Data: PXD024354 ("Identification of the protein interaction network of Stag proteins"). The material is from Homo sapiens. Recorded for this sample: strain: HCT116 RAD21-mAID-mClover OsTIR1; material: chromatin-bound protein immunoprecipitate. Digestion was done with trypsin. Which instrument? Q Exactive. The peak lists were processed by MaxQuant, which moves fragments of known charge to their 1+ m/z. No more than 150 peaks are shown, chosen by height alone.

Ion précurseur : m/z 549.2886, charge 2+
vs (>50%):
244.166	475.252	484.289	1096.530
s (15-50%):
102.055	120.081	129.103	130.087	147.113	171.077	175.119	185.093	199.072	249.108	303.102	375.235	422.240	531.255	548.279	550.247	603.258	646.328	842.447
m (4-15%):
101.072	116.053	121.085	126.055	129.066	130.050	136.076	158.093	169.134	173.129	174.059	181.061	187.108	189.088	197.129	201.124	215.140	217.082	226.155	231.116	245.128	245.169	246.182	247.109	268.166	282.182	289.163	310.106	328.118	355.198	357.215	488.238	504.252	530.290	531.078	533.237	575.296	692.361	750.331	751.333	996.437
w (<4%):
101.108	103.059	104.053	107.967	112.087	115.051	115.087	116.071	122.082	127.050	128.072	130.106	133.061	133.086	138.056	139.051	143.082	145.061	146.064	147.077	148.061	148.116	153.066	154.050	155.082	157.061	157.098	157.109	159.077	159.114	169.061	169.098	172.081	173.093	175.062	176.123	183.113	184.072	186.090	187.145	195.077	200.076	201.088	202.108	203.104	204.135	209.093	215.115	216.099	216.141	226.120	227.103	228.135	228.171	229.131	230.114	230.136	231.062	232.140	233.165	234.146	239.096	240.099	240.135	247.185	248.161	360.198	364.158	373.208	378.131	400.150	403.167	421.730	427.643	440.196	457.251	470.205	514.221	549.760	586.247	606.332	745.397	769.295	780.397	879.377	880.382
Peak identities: 175.119 y1, 232.140 y2, 360.198 y4, 504.252 y6, 575.296 y7, 646.328 y8, 745.397 y9, 373.208 y9 2+, 842.447 y10, 421.730 y10 2+, 457.251 y11 2+, 185.093 b2, 157.109 y1-H2O, 158.093 y1-NH3, 215.115 y2-NH3, 157.098 a2, 228.135 a3, 112.087 Imm-R-NH3, 176.123 y1 iso1
Candidate: (+42.01)-AAAPVAAGSGAGR
ID confidence: 90%
PTMs: acetylation on the N-terminus
Elemental formula: C45H76N16O16
Calculated mass: 1096.5625 Da
Error: +0.1 ppm
Cleavages seen: 9 of 12
From protein: Short transient receptor potential channel 4-associated protein (TRPC4AP, Q8TEL6)
Neutral mass: 1096.563 Da
Order taken from the database: A1-A2, G8-S9, G10-A11